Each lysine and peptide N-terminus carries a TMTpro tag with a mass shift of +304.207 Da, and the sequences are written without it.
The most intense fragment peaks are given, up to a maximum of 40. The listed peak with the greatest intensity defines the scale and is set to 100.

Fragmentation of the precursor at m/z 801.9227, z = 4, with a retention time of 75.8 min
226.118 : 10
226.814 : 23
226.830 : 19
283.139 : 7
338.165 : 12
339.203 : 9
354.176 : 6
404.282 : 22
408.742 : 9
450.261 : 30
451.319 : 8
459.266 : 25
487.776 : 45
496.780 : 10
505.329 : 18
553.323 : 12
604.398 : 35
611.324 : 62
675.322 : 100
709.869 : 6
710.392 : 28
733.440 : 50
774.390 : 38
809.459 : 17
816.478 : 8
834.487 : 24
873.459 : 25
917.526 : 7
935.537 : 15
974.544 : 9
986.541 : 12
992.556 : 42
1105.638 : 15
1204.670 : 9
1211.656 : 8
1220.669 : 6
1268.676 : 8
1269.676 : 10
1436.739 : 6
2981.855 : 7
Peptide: VTVETTGIDSEITSQAGPQLVVPAM(ox)NAR (very strong, 99%)
Mods: oxidation on M25; Formula: C130[13C]7H231N35[15N]2O48S; Calculated monoisotopic mass: 3203.6668 Da; Precursor mass error: -1.6 ppm; Share of listed intensity explained: 76%; Bond coverage: 16 of 27; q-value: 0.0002
Annotated peaks: 226.118: internal-PQ; 283.139: internal-GPQ; 338.165: y6(2+); 339.203: internal-PQL; 354.176: internal-QAGP; 404.282: b1; 505.329: b2; 604.398: b3; 611.324: y6-CH4SO; 675.322: y6; 710.392: y7-CH4SO; 733.440: b4; 774.390: y7; 809.459: y8-CH4SO; 816.478: b5-H2O; 834.487: b5; 873.459: y8; 917.526: b6-H2O; 935.537: b6; 974.544: b7-H2O; 986.541: y9; 992.556: b7; 1105.638: b8; 1204.670: y12-CH4SO; 1211.656: y11; 1220.669: b9; 1268.676: y12; 1269.676: y12+i; 1436.739: b11

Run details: Protease for the digest: trypsin. Spectra from Orbitrap Fusion Lumos.